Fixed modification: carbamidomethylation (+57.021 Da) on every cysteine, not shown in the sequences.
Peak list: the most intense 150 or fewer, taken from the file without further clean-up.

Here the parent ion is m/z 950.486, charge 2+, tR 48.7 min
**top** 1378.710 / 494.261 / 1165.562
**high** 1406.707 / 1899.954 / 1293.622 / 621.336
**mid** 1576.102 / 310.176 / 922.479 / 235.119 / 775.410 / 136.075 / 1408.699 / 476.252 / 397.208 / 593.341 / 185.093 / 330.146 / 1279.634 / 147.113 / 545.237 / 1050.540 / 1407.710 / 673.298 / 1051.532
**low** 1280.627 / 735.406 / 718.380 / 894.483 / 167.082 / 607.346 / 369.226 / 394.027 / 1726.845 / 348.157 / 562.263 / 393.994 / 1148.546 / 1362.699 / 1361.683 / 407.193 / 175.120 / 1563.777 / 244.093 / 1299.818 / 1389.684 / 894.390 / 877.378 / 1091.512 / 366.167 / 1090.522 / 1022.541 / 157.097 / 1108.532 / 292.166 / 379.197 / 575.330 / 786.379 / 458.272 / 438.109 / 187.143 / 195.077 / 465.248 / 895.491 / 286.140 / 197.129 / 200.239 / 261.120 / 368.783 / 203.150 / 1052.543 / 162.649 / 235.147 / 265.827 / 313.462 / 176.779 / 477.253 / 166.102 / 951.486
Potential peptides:
- RLTSYPGFQDQLPSYK - 99%
Theoretical neutral mass: 1898.9527 Da; Bonds covered: 11 of 15; Taxon: Schistosoma mansoni
Explained peaks: 1378.710 -> a12, 494.261 -> y4, 1165.562 -> b10, 1406.707 -> b12, 1899.954 -> parent, 1293.622 -> b11, 621.336 -> b5, 310.176 -> y2, 922.479 -> b8, 775.410 -> b7, 136.075 -> imm. Y, 476.252 -> y4-18, 397.208 -> y3, 593.341 -> a5, 185.093 -> PS internal, 330.146 -> SYP-18 internal, 1279.634 -> y11, 147.113 -> y1, 545.237 -> PGFQD internal, 1050.540 -> b9, 1407.710 -> b12 iso1, 673.298 -> PGFQDQ internal, 1280.627 -> y11 iso1, 735.406 -> y6, 894.483 -> a8, 167.082 -> PS-18 internal, 607.346 -> y5, 1726.845 -> y15-17, 348.157 -> SYP internal, 1148.546 -> b10-17, 244.093 -> QD internal, 1389.684 -> b12-17, 1022.541 -> a9, 157.097 -> PS-28 internal, 1108.532 -> y9-17, 292.166 -> y2-18, 379.197 -> y3-18, 458.272 -> b4, 895.491 -> a8 iso1, 477.253 -> y4-18 iso1

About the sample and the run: Sample organism: Schistosoma mansoni. Sample conditions: material: esophageal fragment; time: adult, 45 days after mouse infection. Proteins were digested with trypsin.